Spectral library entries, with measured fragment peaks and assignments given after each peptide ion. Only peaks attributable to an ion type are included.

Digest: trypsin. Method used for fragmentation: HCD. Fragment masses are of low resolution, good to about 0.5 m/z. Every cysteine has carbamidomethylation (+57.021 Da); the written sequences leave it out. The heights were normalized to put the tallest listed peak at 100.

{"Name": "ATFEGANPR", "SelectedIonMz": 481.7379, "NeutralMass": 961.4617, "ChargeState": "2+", "x": [514.4, 120.1, 643.4, 790.5, 145.2, 173.2, 272.2, 302.2, 255.2, 515.3, 625.4, 457.3, 644.5, 386.4, 791.5, 175.2, 155.2, 369.3, 395.7, 626.5, 449.3, 370.4], "i": [100, 75, 72, 56, 21, 18, 16, 15, 10, 9, 9, 9, 8, 8, 6, 6, 5, 5, 4, 2, 2, 2], "annotation": ["y5", "F immonium", "y6", "y7", "a2", "b2", "y2", "b3-H2O", "y2-NH3", "y5 isotope", "y6-H2O", "y4", "y6 isotope", "y3", "y7 isotope", "y1", "b2-H2O", "y3-NH3", "y7 2+", "y6-H2O isotope", "b4", "y3-NH3 isotope"]}
Est. probability: 99%

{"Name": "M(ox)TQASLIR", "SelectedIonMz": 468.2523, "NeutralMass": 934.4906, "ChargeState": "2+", "x": [559.5, 687.5, 488.5, 175.2, 788.6, 670.5, 459.5, 249.2, 221.2, 288.3, 401.4, 157.2, 377.2, 688.5, 669.5, 789.6, 560.3, 770.5, 448.2], "i": [100, 93, 67, 38, 30, 27, 27, 24, 22, 22, 21, 19, 13, 12, 10, 9, 8, 7, 6], "annotation": ["y5", "y6", "y4", "y1", "y7", "y6-NH3", "p-H2O 2+", "b2", "a2", "y2", "y3", "y1-H2O", "b3", "y6 isotope", "y6-H2O", "y7 isotope", "y5 isotope", "y7-H2O", "b4"]}
Est. probability: 99%

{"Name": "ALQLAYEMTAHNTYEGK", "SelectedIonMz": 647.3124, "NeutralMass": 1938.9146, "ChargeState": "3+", "x": [157.1, 814.6, 313.2, 848.5, 185.1, 758.1, 204.2, 1020.6, 576.4, 426.2, 878.7, 1151.7, 711.3, 919.6, 1280.8, 187.2], "i": [100, 95, 85, 77, 75, 73, 56, 43, 42, 41, 40, 40, 32, 30, 30, 28], "annotation": ["a2", "y14 2+", "b3", "y7", "b2", "y13 2+", "y2", "y9", "y10 2+", "b4", "y15 2+", "y10", "y6", "y8", "y11", "y2-NH3"]}
Est. probability: 99%